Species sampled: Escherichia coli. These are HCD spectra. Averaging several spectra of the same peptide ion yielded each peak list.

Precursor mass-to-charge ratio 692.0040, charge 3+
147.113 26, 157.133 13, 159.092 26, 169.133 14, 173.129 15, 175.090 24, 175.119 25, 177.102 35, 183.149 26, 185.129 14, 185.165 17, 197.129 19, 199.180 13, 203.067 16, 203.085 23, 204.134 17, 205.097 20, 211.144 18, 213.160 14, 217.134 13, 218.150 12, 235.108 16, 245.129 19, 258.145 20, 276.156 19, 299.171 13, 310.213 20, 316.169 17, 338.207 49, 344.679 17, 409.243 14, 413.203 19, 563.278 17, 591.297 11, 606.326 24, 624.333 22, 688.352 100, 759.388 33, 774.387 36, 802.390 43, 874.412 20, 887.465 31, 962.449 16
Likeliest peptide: Q(pyro)IIANTVDFGASDAPLSDEK
Confidence: high, 90%
Modified residues: cyclisation to pyroglutamate on Q1
Chemical formula: C90H140N22O34
Theoretical neutral mass: 2072.9902 Da
Bond coverage: 9 of 19
Taxon: Escherichia coli
Order taken from the database: Q1-I3, N5-T6, V7-S12, L16-D18
Peak identities:
147.113 26 y1, 157.133 13 int(IA-CO), 159.092 26 ?, 169.133 14 ?, 173.129 15 ?, 175.090 24 ?, 175.119 25 ?, 177.102 35 int(FG-CO), 183.149 26 int(PL-CO), 185.129 14 int(IA), 185.165 17 ?, 197.129 19 a2, 199.180 13 ?, 203.067 16 int(SD), 203.085 23 ?, 204.134 17 ?, 205.097 20 int(FG), 211.144 18 int(PL), 213.160 14 ?, 217.134 13 ?, 218.150 12 ?, 235.108 16 ?, 245.129 19 ?, 258.145 20 y2-H2O, 276.156 19 y2, 299.171 13 int(IAN), 310.213 20 a3, 316.169 17 ?, 338.207 49 b3, 344.679 17 y6 2+, 409.243 14 b4, 413.203 19 int(PLSD), 563.278 17 ?, 591.297 11 y5, 606.326 24 b6-H2O, 624.333 22 b6, 688.352 100 y6, 759.388 33 y7, 774.387 36 ?, 802.390 43 ?, 874.412 20 y8, 887.465 31 ?, 962.449 16 ?